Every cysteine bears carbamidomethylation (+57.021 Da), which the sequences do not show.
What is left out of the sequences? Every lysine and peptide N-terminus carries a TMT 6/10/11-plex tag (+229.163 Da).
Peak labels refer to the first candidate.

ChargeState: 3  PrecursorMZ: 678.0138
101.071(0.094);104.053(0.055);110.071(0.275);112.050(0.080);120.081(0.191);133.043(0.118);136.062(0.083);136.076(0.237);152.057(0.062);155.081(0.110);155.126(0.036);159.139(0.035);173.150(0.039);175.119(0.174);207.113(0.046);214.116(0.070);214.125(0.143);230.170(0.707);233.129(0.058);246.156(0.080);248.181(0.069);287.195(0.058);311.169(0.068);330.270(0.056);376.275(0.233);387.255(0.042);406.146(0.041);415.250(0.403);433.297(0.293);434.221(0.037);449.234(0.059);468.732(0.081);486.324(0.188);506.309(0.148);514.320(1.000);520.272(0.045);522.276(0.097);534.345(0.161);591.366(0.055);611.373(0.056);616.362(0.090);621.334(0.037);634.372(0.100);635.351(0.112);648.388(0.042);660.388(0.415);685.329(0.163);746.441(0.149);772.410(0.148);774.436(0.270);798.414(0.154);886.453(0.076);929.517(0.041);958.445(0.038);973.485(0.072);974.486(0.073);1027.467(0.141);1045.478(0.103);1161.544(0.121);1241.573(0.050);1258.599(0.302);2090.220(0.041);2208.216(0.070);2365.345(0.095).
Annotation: 175.119 y1 +R; 506.309 y4 +AFL; 635.351 y5 +E; 772.410 y6 +H; 886.453 y7 +N; 973.485 y8 +S; 1161.544 y10 +GM; 1258.599 y11 +P; 287.195 b1 +G; 415.250 b2 +Q; 514.320 b3 +V; 611.373 b4 +P; 774.436 b5 +Y; 1241.573 y11-17; 387.255 a2; 486.324 a3; 746.441 a5; 155.081 int. PG; 101.071 Imm-Q; 104.053 Imm-M; 110.071 Imm-H; 120.081 Imm-F; 136.076 Imm-Y; 230.170 whole tag; 974.486 y8 13C
Proposed peptide: GQVPYPGMSNHEAFLR (99%)
Formula: C88[13C]4H139N24[15N]O25S
Monoisotopic mass: 2031.0199 Da
Explained intensity: 58%
Protein match: Protein-tyrosine kinase 6 (PTK6, Q13882)
Taxon: Homo sapiens
Order not fixed by the main ion series: G7-M8, A13-L15

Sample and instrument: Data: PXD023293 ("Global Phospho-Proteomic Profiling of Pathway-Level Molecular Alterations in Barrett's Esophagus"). Source organism: Homo sapiens. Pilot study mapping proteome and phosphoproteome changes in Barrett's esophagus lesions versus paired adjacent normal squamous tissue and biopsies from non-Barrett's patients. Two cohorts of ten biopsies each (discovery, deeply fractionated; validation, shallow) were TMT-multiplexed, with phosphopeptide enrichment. Sample conditions: material: esophageal biopsy; multiplexed: Barrett's esophagus, paired adjacent normal and non-Barrett's control biopsies. Proteolysis: trypsin. Instrument | Q Exactive HF-X. Multiply charged fragments may be listed at their singly charged m/z, since the data were charge-deconvoluted.